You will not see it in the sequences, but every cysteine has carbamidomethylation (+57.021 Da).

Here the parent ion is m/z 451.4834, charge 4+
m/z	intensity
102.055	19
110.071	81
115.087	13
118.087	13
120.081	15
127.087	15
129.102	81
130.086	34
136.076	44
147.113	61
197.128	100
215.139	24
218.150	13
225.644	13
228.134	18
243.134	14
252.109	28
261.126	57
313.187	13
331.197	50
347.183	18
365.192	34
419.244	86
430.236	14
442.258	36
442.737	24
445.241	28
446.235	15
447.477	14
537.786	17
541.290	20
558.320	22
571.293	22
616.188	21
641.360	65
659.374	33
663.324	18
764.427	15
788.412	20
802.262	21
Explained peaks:
147.113	y1 +K
218.150	y2 +A
446.235	y4 +NN
541.290	y9^2
663.324	y11^2 +ED
252.109	b2 +HN
365.192	b3 +L
129.102	y1-H2O
130.086	y1-NH3
347.183	b3-H2O
102.055	imm. E
110.071	imm. H
Best match: HNLIEDHQKELNNAK
ID confidence: very strong
Mods: none | Molecular formula: C76H123N25O26 | Precursor mass error: -1.4 ppm | Share of listed intensity explained: 34% | Bonds covered: 7 of 14 | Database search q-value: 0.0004 | Protein: Pericentrin (PCNT, O95613) | Protein's organism: Homo sapiens | Measured neutral mass: 1801.904 Da

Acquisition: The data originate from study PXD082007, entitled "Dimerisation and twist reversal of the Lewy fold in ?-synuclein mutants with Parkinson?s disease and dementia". Sample species: Homo sapiens. Conditions of this sample: material: brain; extract: sarkosyl-insoluble fraction; method: label-free LC-MS/MS, Q Exactive Plus. Enzyme used for proteolysis: trypsin. Ions fragmented via HCD.